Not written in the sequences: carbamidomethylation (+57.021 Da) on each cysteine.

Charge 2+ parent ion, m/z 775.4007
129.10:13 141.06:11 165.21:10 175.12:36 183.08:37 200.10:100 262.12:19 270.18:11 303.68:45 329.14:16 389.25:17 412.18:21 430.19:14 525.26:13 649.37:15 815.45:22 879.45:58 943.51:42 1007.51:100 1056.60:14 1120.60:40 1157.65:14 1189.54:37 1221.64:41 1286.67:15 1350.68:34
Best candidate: AQETIQTELM[+15.9949]TIR
Assignment confidence: secure, 99%
Modifications: oxidation on M10; Theoretical neutral mass: 1548.7818 Da; Precursor error: +3.3 ppm; Bonds covered: 8 of 12; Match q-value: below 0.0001; Order taken from the database: A1-Q2, T7-E8, L9-M10, T11-I12
Fragment assignments:
175.12 y1
389.25 y3
649.37 y5
879.45 y7
1007.51 y8
1120.60 y9
1221.64 y10
1350.68 y11
200.10 b2
329.14 b3
430.19 b4
943.51 y8-CH4SO
1056.60 y9-CH4SO
1157.65 y10-CH4SO
183.08 b2-NH3
412.18 b4-H2O
525.26 b5-H2O

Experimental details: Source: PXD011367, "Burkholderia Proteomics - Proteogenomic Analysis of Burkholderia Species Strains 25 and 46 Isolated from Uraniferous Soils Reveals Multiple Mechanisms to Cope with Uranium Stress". This one is from Burkholderia sp. H5.7(2011). Sample conditions: strain: SRS-46; genome: SAMN08567954; material: cells; treatment: uranyl nitrate; dose: 1000 µM uranium; time: 1 day; medium: 4 M medium with 0.04% yeast extract. Proteolytic enzyme: trypsin. Source instrument: Q Exactive.